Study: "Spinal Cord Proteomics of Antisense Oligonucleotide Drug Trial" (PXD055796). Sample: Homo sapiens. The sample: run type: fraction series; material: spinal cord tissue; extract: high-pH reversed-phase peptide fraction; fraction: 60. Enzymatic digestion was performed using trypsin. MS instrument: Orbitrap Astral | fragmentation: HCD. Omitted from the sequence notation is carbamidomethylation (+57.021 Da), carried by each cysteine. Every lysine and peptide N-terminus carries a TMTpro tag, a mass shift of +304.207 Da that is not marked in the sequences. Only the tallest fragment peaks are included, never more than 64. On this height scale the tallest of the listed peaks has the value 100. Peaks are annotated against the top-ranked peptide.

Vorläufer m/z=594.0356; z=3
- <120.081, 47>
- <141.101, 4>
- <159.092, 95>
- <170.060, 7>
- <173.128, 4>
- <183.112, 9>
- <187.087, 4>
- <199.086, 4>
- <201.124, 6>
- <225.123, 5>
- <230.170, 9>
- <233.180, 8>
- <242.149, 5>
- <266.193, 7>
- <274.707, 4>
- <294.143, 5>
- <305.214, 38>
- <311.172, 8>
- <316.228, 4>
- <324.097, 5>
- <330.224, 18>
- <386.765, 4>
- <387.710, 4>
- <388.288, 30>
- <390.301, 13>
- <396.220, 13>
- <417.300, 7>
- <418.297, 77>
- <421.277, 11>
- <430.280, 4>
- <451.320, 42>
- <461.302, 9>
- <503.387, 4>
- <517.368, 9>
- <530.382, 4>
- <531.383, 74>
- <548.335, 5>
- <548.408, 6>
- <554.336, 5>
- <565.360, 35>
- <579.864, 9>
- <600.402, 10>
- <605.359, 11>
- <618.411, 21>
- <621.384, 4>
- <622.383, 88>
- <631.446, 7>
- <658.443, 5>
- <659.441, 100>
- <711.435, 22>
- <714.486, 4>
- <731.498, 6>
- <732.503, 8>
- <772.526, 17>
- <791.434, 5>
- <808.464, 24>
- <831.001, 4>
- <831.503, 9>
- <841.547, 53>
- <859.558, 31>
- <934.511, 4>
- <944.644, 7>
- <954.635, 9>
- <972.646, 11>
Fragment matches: 159.09: Imm-W; 173.13: int(IS-28); 183.11: int(IS-18); 201.12: int(IS); 242.15: int(LQ); 305.21: tag ion; 390.30: a1; 396.22: y4-17^2+; 418.30: b1; 451.32: y1; 503.39: a2; 531.38: b2; 548.34: y2-17; 565.36: y2; 605.36: y3-17; 622.38: y3; 631.45: a3; 659.44: b3; 772.53: b4; 791.43: y4-17; 808.46: y4; 841.55: b5-18; 859.56: b5; 944.64: a6; 954.64: b6-18; 972.65: b6
ID: LLQISLWGNK 99%
Formula: C71[13C]14H140N16[15N]4O20
Theoretical neutral mass: 1779.0904 Da
Error: -3.0 ppm
Explained intensity: 70%
Species: Homo sapiens
Measured neutral mass: 1779.085 Da
Residues whose order the peaks leave open: none